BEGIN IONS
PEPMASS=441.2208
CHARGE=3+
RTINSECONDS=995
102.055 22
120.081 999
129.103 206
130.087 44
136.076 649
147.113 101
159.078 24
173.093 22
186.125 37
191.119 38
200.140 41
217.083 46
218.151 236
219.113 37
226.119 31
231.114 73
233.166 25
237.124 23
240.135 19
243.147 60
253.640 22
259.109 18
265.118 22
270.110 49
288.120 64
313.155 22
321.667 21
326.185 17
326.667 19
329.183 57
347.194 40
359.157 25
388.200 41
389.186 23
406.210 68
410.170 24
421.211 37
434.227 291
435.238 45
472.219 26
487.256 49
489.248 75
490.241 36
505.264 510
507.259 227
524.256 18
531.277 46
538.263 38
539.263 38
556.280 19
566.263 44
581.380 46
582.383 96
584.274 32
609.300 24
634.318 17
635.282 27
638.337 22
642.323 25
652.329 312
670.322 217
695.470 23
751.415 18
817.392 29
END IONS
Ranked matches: {"NKYTYFASEAK": "99%"}
Modifications: none
Precursor error: +4.2 ppm
Bonds covered: 9 of 10
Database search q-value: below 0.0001
Observed mass: 1320.641 Da
Order not fixed by the main ion series: N1-K2
Fragment annotation: imm. E = 102.055, imm. F = 120.081, y1-H2O = 129.103, y1-NH3 = 130.087, imm. Y = 136.076, y1 = 147.113, int AS = 159.078, int FA-CO = 191.119, y2-H2O = 200.140, int SE = 217.083, y2 = 218.151, int FA = 219.113, b2-NH3 = 226.119, int YT-CO = 237.124, b2 = 243.147, int YT = 265.118, int ASE-H2O = 270.110, int ASE = 288.120, y6^2 = 326.667, y3-H2O = 329.183, y3 = 347.194, int ASEA = 359.157, b3-H2O = 388.200, b3-NH3 = 389.186, b3 = 406.210, y4 = 434.227, y5-H2O = 487.256, b4-H2O = 489.248, y5 = 505.264, b4 = 507.259, int KYTY = 556.280, y6-H2O = 634.318, a5 = 642.323, y6 = 652.329, b5 = 670.322, b6 = 817.392

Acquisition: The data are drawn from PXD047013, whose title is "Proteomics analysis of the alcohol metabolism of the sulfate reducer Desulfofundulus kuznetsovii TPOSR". The sample originates from Desulfofundulus sp. TPOSR. Protein cleavage by trypsin. Acquisition: HCD on Orbitrap Exploris 480.